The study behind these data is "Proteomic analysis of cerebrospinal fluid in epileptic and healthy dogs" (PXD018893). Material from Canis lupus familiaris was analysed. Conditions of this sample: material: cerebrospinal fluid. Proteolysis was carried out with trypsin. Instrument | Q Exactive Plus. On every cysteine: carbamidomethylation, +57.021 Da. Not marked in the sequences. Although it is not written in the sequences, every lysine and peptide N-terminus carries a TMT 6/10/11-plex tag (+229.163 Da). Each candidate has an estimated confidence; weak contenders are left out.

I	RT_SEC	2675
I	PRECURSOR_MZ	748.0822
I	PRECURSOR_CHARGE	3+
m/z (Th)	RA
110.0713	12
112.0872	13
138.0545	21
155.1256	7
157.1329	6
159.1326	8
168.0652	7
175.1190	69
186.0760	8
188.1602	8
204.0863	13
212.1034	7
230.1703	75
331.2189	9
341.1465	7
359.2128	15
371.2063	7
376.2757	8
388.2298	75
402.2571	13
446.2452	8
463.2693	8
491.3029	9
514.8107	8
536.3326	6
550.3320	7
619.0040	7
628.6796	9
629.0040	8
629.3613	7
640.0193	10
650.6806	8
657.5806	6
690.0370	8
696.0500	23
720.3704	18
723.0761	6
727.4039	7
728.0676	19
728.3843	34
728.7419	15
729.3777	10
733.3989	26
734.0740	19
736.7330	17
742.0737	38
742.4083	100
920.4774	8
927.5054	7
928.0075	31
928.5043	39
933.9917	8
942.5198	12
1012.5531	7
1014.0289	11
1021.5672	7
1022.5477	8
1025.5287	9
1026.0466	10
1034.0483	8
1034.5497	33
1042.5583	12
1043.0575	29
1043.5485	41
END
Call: ESKPQAGTTRPQDVNR - confident, 98%
Modifications: only the fixed ones; Formula: C88[13C]8H162N28[15N]2O31; Monoisotopic mass: 2241.2231 Da; Mass error: +0.7 ppm; Intensity explained: 51%; Bond coverage: 8 of 15; Protein match: Insulin-like growth factor-binding protein 6 (IGFBP6, A0A8P0NSQ8); Protein's organism: Canis lupus
Annotation:
742.41,precursor-NH3+++
388.23,y3
230.17,whole tag
175.12,y1
928.50,b13++ M+1
742.07,precursor-H2O+++
928.01,b13++
720.37,y13++
359.21,b1
112.09,imm R-NH3
402.26,b3++
942.52,y15++
1026.05,b15-NH3++
628.68,y15+++
331.22,a1
514.81,b5++
446.25,b2
371.21,y3-NH3
341.15,PQD internal
550.33,b6++
629.36,b8++